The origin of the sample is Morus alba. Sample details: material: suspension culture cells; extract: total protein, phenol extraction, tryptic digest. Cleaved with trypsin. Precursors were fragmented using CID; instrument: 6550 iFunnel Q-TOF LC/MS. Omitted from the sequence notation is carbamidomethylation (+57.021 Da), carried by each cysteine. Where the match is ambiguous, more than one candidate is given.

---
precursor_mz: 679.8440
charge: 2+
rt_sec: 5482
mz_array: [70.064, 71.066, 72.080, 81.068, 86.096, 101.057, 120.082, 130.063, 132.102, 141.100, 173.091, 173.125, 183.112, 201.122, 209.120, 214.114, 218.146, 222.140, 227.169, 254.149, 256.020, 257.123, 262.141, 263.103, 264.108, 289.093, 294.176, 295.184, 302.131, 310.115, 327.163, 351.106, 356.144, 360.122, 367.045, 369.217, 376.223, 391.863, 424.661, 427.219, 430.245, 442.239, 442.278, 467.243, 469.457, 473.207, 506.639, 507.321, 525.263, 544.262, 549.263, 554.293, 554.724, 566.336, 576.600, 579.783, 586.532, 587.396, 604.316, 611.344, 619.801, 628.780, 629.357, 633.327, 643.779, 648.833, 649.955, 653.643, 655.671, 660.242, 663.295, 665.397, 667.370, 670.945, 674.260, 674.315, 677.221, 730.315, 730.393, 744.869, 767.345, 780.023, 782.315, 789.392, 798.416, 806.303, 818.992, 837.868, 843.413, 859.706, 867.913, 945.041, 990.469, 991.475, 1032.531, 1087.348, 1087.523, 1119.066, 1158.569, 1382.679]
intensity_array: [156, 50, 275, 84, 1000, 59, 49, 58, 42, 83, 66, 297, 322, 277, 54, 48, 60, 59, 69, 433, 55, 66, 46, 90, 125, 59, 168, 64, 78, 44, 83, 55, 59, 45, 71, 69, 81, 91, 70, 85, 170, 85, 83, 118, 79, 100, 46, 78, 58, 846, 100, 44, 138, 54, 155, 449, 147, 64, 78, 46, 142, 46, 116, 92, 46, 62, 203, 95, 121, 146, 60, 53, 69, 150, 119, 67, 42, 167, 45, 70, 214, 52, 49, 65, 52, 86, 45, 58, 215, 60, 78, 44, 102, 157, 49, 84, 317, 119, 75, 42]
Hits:
* LSAPFICEFFK [near certain, 99%]
Modifications: only the fixed ones; Calculated monoisotopic mass: 1357.6740 Da; Error: -0.4 ppm; Protein: Adenosine kinase (L484_013051, W9SI26); Precursor neutral mass: 1357.673 Da; Cleavage: one end was not made by the enzyme
Peak assignments: 86.096 [imm L/I] | 544.262 [y8^2] | 579.783 [y9^2] | 254.149 [b3-18] | 183.112 [b2-18] | 1087.523 [y8] | 173.125 [a2] | 201.122 [b2] | 843.413 [y6] | 294.176 [y2] | 730.315 [y5] | 70.064 [imm P] | 629.357 [b6] | 990.469 [y7] | 1158.569 [y9] | 369.217 [b4] | 789.392 [b7] | 120.082 [imm F] | 611.344 [b6-18]